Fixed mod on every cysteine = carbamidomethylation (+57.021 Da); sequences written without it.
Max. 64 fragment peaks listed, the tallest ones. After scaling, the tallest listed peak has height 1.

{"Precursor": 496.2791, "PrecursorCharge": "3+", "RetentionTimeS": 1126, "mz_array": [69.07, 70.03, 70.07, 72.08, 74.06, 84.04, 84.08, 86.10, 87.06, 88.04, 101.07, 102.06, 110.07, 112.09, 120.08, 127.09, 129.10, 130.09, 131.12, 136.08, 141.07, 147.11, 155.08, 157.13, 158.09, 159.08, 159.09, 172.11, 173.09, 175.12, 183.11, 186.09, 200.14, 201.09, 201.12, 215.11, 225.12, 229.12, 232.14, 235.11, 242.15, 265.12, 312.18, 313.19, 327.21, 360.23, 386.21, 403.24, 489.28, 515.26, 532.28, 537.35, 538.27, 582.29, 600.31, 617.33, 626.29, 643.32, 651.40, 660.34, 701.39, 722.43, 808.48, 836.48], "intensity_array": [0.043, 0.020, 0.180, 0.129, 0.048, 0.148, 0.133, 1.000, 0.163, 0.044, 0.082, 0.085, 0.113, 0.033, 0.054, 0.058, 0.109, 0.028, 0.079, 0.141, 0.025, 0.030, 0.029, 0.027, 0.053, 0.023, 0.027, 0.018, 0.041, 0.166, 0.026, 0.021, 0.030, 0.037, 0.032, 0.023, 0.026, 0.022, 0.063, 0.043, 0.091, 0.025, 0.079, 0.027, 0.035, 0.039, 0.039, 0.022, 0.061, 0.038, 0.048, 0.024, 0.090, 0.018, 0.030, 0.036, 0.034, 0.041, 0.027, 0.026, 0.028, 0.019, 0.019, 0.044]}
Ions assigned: imm. P 70.07; imm. V 72.08; imm. E-H2O 84.04; imm. L/I 86.10; imm. N 87.06; imm. E 102.06; imm. H 110.07; imm. R-NH3 112.09; y1-NH3 158.09; y1 175.12; internal NA 186.09; y2 312.18; b3 327.21; y9 2+ 532.28; b5 537.35; y4 538.27; b6 651.40; b7 722.43; a8 808.48; b8 836.48
Sequence: ARVPLNANIPEHR
ID confidence: almost certain, 99%
Alternative assignments: nothing close
Chemical formula: C64H107N23O18; Monoisotopic mass: 1485.8164 Da; Precursor mass error: -0.7 ppm; Share of listed intensity explained: 56%; Bonds covered: 9 of 12; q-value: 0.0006; Neutral mass: 1485.815 Da

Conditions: Enzyme used for proteolysis: trypsin. MS/MS fragmentation: HCD.